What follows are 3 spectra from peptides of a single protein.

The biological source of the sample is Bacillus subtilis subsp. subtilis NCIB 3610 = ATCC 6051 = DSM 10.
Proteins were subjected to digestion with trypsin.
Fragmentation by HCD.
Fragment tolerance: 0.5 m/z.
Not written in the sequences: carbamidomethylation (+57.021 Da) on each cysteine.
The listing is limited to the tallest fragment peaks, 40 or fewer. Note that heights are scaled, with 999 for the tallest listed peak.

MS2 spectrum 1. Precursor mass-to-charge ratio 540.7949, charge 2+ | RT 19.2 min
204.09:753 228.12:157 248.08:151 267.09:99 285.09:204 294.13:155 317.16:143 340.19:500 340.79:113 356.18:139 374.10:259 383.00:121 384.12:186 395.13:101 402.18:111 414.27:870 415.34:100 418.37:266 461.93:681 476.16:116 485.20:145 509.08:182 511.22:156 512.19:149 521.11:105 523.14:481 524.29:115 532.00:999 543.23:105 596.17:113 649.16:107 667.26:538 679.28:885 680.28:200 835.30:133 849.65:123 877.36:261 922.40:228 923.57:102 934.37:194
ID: GTSGVHGAPLGK
Match probability: 99%
Explained peaks:
204.09 753 y2
228.12 157 n/a
248.08 151 n/a
267.09 99 n/a
285.09 204 b4-H2O
294.13 155 n/a
317.16 143 y3
340.19 500 y7 2+
340.79 113 n/a
356.18 139 n/a
374.10 259 a5
383.00 121 n/a
384.12 186 b5-H2O
395.13 101 n/a
402.18 111 b5
414.27 870 y4
415.34 100 y4 13C
418.37 266 y9 2+
461.93 681 y10 2+
476.16 116 n/a
485.20 145 y5
509.08 182 n/a
511.22 156 a6
512.19 149 n/a
521.11 105 b6-H2O
523.14 481 n/a
524.29 115 n/a
532.00 999 precursor-H2O 2+
543.23 105 n/a
596.17 113 b7
649.16 107 b8-H2O
667.26 538 b8
679.28 885 y7
680.28 200 y7 13C
835.30 133 y9
849.65 123 n/a
877.36 261 b10
922.40 228 y10
923.57 102 y10 13C
934.37 194 b11

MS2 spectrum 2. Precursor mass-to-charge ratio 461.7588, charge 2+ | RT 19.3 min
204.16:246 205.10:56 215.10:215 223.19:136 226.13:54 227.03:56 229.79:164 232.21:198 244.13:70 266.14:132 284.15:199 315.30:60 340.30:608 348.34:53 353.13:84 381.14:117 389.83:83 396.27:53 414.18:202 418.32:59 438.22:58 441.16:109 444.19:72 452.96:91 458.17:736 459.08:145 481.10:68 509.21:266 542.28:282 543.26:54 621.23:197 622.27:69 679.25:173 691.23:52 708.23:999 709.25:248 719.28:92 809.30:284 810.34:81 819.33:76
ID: SGVHGAPLGK
Match probability: 99%
Explained peaks:
204.16 246 y2
205.10 56 n/a
215.10 215 n/a
223.19 136 n/a
226.13 54 b3-H2O
227.03 56 b3-NH3
229.79 164 n/a
232.21 198 n/a
244.13 70 b3
266.14 132 n/a
284.15 199 n/a
315.30 60 n/a
340.30 608 y7 2+
348.34 53 n/a
353.13 84 a4
381.14 117 b4
389.83 83 y8 2+
396.27 53 y4-H2O
414.18 202 y4
418.32 59 y9 2+
438.22 58 b5
441.16 109 n/a
444.19 72 n/a
452.96 91 precursor-H2O 2+
458.17 736 n/a
459.08 145 n/a
481.10 68 n/a
509.21 266 b6
542.28 282 y6
543.26 54 y6 13C
621.23 197 n/a
622.27 69 n/a
679.25 173 y7
691.23 52 n/a
708.23 999 n/a
709.25 248 n/a
719.28 92 b8
809.30 284 n/a
810.34 81 n/a
819.33 76 n/a

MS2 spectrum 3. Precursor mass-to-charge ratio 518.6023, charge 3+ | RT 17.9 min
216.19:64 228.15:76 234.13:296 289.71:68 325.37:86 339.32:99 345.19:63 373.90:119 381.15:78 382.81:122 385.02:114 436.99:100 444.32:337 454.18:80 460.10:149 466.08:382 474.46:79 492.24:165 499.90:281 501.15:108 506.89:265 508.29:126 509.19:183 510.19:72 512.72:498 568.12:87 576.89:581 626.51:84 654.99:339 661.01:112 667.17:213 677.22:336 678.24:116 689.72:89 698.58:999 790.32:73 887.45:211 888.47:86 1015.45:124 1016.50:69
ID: GTSGVHGAPLGKEESK
Match probability: 99%
Explained peaks:
216.19 64 y2-H2O
228.15 76 b3-H2O
234.13 296 y2
289.71 68 n/a
325.37 86 b8-H2O 2+
339.32 99 y6 2+ or y10 3+
345.19 63 y3-H2O
373.90 119 b9-H2O 2+
381.15 78 n/a
382.81 122 b9 2+
385.02 114 y11 3+
436.99 100 y13 3+
444.32 337 y8 2+
454.18 80 n/a
460.10 149 n/a
466.08 382 y14 3+
474.46 79 n/a
492.24 165 y4
499.90 281 n/a
501.15 108 n/a
506.89 265 n/a
508.29 126 y10 2+
509.19 183 n/a
510.19 72 n/a
512.72 498 precursor-H2O 3+
568.12 87 n/a
576.89 581 y11 2+
626.51 84 y12 2+
654.99 339 y13 2+
661.01 112 b14 2+
667.17 213 b8
677.22 336 y6
678.24 116 y6 13C
689.72 89 n/a
698.58 999 y14 2+
790.32 73 y7
887.45 211 y8
888.47 86 y8 13C
1015.45 124 y10
1016.50 69 y10 13C

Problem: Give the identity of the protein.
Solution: Transketolase (tkt, P45694).

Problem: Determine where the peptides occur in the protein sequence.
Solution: GTSGVHGAPLGK (257-268), GTSGVHGAPLGKEESK (257-272), SGVHGAPLGK (259-268).

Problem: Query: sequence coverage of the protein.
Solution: 16 of 667 residues (2%).